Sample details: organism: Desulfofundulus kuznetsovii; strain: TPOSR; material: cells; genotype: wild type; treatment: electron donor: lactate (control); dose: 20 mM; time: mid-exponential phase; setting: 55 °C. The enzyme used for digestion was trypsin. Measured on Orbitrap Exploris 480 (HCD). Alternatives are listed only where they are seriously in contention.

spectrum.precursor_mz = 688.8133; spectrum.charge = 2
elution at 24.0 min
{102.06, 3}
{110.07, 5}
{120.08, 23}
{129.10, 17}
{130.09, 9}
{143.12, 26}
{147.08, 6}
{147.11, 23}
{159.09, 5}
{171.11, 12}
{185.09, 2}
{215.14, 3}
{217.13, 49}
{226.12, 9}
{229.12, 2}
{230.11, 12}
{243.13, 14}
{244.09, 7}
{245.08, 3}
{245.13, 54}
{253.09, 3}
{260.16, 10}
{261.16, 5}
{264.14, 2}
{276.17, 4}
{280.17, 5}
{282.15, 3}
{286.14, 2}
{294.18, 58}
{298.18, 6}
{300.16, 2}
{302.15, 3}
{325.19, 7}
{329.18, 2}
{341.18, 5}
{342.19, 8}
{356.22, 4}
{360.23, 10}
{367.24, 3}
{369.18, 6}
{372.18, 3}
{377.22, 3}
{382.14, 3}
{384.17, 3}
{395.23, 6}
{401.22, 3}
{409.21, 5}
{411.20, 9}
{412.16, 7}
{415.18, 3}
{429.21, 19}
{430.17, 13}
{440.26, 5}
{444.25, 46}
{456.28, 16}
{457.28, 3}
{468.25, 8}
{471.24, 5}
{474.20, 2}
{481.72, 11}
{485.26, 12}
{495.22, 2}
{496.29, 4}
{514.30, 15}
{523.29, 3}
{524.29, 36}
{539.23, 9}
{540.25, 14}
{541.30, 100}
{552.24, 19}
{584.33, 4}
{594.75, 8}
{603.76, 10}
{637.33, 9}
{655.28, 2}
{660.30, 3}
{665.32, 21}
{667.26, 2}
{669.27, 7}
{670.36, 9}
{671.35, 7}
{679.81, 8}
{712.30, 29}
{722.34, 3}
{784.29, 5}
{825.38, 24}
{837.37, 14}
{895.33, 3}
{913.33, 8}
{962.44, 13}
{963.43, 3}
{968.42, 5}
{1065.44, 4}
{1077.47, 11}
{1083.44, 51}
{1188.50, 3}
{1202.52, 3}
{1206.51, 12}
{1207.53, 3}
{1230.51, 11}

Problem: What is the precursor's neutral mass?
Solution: 1375.612 Da, the result of (m/z minus 1.00728) times 2.

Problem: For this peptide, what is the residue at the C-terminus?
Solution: The residue is lysine (K).

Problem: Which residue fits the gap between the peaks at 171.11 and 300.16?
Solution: Between the peaks lies a gap of 129.05, matching glutamate (E), for which the residue mass is 129.04.

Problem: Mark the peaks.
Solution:
y1: 147.11
y2: 294.18
y3: 409.21
y4: 540.25
y5: 655.28
y6: 712.30
y7: 825.38
y8: 962.44
y8(2+): 481.72
y9: 1077.47
y9(2+): 539.23
y10: 1206.51
y10(2+): 603.76
y11(2+): 660.30
b2: 171.11
b3: 300.16
b4: 415.18
b5: 552.24
b6: 665.32
b7: 722.34
b8: 837.37
b9: 968.42
b10: 1083.44
b11: 1230.51
y1-H2O: 129.10
y1-NH3: 130.09
y2-H2O: 276.17
y10-H2O: 1188.50
y10-H2O(2+): 594.75
b3-H2O: 282.15
b10-H2O: 1065.44
a2: 143.12
a6: 637.33
a11: 1202.52
parent-H2O(2+): 679.81
internal-IE-CO: 215.14
internal-IE: 243.13
internal-ED: 245.08
internal-DH: 253.09
internal-LGD: 286.14
internal-EDH: 382.14
internal-IEDH: 495.22
Imm-E: 102.06
Imm-H: 110.07
Imm-F: 120.08

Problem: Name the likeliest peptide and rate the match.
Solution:
1. GIEDHLGDMDFK (confidence 0.99)

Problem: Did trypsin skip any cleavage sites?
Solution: Zero.

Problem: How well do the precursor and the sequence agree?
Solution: By calculation the m/z is 688.8112, which means an error of +3.1 ppm.